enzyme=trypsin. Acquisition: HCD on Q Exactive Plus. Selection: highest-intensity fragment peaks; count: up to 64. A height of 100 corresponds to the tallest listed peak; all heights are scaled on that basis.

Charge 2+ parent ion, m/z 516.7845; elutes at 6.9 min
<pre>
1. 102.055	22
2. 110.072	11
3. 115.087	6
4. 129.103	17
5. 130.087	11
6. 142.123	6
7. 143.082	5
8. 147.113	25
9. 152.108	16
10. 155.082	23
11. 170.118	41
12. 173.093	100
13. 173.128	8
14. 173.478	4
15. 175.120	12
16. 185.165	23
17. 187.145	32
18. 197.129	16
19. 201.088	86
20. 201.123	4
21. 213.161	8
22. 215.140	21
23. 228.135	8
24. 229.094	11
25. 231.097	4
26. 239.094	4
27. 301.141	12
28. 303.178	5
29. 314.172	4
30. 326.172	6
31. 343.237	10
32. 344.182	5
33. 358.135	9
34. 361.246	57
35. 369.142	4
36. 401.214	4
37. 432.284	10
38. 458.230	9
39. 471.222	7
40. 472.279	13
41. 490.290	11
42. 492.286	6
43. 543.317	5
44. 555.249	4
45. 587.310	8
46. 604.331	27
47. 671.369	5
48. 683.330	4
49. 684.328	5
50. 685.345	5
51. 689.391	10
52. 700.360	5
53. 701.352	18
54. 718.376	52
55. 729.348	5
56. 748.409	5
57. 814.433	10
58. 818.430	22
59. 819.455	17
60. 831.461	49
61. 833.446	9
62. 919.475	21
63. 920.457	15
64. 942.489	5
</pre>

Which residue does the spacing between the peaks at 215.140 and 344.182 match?
It works out to 129.042, which fits glutamate (E) (residue mass 129.043).

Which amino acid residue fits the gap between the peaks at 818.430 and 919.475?
Between the peaks lies a gap of 101.045, matching threonine (T), for which the residue mass is 101.048.

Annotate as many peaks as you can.
y2: 361.246
a2: 187.145
y1: 147.113
y6: 818.430
immonium E: 102.055
y7: 919.475
b2: 215.140
y1-H2O: 129.103
b2-H2O: 197.129
y1-NH3: 130.087
y5: 689.391
y3: 432.284
y2-H2O: 343.237
b3-H2O: 326.172
y5-H2O: 671.369
b3: 344.182
y4-NH3: 543.317

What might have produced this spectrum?
LTEEQAK[hydroxyisobutyryl]K
Assignment confidence: 0.90

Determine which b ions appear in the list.
b2 and b3.

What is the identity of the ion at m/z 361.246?
The identity of the m/z 361.246 peak is y2: the last 2 residues (KK), charge 1+.

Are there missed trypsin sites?
No missed cleavages.